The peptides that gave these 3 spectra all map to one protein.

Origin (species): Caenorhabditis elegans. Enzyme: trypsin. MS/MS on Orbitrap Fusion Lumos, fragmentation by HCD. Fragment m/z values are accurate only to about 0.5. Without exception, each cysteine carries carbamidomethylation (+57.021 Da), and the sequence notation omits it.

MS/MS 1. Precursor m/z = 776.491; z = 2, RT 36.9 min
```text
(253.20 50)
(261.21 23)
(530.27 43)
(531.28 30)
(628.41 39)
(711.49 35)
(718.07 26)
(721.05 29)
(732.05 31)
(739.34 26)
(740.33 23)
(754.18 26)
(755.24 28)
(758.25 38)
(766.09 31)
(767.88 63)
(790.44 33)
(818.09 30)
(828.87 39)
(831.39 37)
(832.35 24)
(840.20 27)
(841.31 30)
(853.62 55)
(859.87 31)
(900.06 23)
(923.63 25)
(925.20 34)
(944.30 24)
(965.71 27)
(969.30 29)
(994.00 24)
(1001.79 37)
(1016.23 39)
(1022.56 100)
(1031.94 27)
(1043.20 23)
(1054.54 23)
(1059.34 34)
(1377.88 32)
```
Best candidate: FLLRPLIPTNLVR, very strong
Peak annotations: 925.20 y8, 1022.56 y9, 261.21 b2, 530.27 b4, 853.62 b7, 1377.88 b12

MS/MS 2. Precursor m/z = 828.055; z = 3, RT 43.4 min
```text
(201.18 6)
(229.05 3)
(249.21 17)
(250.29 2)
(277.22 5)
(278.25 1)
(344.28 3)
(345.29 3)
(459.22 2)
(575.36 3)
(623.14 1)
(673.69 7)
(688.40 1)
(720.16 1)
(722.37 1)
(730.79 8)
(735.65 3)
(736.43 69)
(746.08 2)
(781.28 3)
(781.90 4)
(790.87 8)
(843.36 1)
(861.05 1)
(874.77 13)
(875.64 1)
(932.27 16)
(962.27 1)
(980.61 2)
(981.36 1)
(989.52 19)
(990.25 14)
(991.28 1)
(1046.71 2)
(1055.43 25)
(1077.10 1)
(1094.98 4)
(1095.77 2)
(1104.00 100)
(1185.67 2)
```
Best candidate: IYPMDDWTDRINNCLTEIGR, very strong
Peak annotations: 575.36 y5, 673.69 y11++, 781.28 y13++, 874.77 y14++, 932.27 y15++, 989.52 y16++, 1055.43 y17++, 1104.00 y18++, 736.43 y18+++, 277.22 b2, 249.21 a2

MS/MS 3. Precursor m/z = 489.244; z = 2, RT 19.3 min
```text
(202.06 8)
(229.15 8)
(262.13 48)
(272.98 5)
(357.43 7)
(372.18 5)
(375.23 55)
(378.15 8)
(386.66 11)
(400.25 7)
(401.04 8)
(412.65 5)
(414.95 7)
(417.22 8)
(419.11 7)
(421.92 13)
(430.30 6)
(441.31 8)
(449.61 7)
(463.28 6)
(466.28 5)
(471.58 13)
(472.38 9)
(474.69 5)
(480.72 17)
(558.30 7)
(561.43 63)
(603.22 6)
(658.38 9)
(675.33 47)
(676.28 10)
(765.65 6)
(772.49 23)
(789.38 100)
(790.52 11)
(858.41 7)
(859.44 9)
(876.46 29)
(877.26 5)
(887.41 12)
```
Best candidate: TSNNWLSR, very strong
Peak annotations: 262.13 y2, 375.23 y3, 561.43 y4, 675.33 y5, 789.38 y6, 876.46 y7, 417.22 b4, 603.22 b5, 658.38 y5-NH3, 858.41 y7-H2O, 859.44 y7-NH3, 400.25 b4-NH3, 676.28 y5 M+1, 790.52 y6 M+1

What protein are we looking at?
Alternative N-terminal open reading frame of ZYX-1 (azyx-1, A0A9J5HVW4).

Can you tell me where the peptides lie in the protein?
IYPMDDWTDRINNCLTEIGR (108-127), TSNNWLSR (131-138), FLLRPLIPTNLVR (144-156).

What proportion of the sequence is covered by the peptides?
covered=41; length=166 residues; coverage=25%